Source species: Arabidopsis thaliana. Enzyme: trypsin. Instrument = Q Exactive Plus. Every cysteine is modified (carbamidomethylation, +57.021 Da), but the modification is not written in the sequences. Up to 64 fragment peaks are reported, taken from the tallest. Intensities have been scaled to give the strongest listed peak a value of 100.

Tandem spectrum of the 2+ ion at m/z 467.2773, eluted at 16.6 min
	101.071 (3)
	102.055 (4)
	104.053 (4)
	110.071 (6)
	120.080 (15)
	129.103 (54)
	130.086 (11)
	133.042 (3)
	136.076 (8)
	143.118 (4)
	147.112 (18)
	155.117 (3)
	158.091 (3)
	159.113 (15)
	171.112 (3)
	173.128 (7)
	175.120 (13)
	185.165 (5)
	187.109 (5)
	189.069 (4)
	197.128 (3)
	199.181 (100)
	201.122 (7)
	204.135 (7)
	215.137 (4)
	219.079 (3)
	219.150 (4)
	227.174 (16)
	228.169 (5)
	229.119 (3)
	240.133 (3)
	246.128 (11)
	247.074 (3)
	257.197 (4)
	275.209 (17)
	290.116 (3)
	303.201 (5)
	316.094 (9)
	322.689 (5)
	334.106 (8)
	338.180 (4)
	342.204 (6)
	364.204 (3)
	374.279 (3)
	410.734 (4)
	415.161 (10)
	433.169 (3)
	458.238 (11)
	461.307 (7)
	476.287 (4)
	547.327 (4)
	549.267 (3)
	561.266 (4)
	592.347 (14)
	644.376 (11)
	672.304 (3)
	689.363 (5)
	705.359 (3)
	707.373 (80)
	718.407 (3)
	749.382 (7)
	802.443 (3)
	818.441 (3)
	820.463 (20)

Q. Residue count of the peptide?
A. Number of residues: 8.

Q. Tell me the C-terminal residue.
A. Lysine (K)

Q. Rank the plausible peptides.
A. LIDMSVKK - firm, 99%

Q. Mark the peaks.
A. Imm-M 104.053; y1-H2O 129.103; y1-NH3 130.086; y1 147.112; int. SV-CO 159.113; int. SV 187.109; a2 199.181; int. ID-CO 201.122; int. MS 219.079; b2 227.174; int. VK 228.169; int. ID 229.119; int. DM 247.074; y2-H2O 257.197; y2 275.209; int. DMS-H2O 316.094; int. DMS 334.106; b3 342.204; y3 374.279; y7^2 410.734; y4 461.307; y5 592.347; y6-H2O 689.363; y6 707.373; y7-H2O 802.443; y7 820.463